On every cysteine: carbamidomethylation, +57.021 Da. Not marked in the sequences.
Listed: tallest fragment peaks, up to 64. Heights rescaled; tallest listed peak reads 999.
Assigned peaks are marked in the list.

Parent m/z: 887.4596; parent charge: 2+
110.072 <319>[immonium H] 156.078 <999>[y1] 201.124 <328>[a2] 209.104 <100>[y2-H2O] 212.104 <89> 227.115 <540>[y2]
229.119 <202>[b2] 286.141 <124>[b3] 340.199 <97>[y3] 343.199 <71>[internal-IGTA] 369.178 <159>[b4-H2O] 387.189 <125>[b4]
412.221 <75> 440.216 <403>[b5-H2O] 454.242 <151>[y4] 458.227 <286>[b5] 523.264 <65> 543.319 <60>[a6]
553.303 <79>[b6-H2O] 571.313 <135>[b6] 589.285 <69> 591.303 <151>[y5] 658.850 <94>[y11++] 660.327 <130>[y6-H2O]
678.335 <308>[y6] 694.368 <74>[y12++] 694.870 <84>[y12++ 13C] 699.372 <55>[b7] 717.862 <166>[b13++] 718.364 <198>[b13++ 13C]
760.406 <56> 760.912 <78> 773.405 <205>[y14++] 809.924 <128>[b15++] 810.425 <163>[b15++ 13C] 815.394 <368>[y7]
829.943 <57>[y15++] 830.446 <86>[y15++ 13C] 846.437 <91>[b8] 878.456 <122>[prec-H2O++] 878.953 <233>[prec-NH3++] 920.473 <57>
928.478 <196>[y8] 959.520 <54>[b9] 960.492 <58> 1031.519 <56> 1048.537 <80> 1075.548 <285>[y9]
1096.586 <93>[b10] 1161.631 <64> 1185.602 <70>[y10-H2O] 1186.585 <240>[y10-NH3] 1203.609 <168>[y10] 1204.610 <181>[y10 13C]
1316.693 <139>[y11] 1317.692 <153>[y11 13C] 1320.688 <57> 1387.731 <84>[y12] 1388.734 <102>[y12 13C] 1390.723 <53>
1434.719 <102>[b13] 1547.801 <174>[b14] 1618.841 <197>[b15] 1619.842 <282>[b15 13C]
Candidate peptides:
  DIGTAIQFLHSHNIAH, 99%
Modifications: none
Chemical formula: C79H120N24O23
Monoisotopic mass: 1772.8958 Da
Error: +5.0 ppm
Protein's organism: Homo sapiens
Neutral mass: 1772.905 Da

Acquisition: This one is from Homo sapiens. Method used for fragmentation: HCD.